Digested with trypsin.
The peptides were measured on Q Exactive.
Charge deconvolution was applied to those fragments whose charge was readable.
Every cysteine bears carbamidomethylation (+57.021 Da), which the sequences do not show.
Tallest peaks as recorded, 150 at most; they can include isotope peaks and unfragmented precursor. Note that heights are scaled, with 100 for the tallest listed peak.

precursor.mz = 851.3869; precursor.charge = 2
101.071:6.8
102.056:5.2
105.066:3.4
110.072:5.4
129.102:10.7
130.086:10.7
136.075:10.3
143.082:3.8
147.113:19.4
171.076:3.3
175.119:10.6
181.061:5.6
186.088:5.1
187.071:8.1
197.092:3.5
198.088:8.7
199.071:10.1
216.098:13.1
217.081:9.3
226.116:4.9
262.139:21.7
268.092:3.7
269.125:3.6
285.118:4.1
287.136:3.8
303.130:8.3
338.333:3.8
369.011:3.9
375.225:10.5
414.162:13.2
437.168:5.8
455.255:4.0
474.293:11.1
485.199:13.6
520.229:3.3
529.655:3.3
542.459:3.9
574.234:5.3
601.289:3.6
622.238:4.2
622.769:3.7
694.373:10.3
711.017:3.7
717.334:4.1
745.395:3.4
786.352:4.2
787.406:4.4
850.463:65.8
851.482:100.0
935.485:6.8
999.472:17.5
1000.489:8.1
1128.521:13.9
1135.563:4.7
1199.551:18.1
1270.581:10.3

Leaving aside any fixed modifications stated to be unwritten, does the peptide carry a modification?
Yes, specifically oxidation on M10.

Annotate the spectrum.
147.113 [y1] | 262.139 [y2] | 375.225 [y3] | 474.293 [y4] | 694.373 [y6] | 999.472 [y9] | 1128.521 [y10] | 1199.551 [y11] | 1270.581 [y12] | 217.081 [b2] | 574.234 [b6] | 129.102 [y1-H2O] | 130.086 [y1-NH3] | 935.485 [y9-CH4SO] | 1135.563 [y11-CH4SO] | 199.071 [b2-H2O] | 414.162 [b4-H2O] | 485.199 [b5-H2O] | 102.056 [a1] | 143.082 [AA internal] | 187.071 [EG internal] | 198.088 [SQ-H2O internal] | 216.098 [SQ internal] | 269.125 [SQA-H2O internal] | 285.118 [SSQ-H2O internal] | 287.136 [SQA internal] | 303.130 [SSQ internal] | 101.071 [Q immonium] | 136.075 [Y immonium]

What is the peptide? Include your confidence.
ESSQAAEGTM(ox)GYVIDK (confidence 0.99)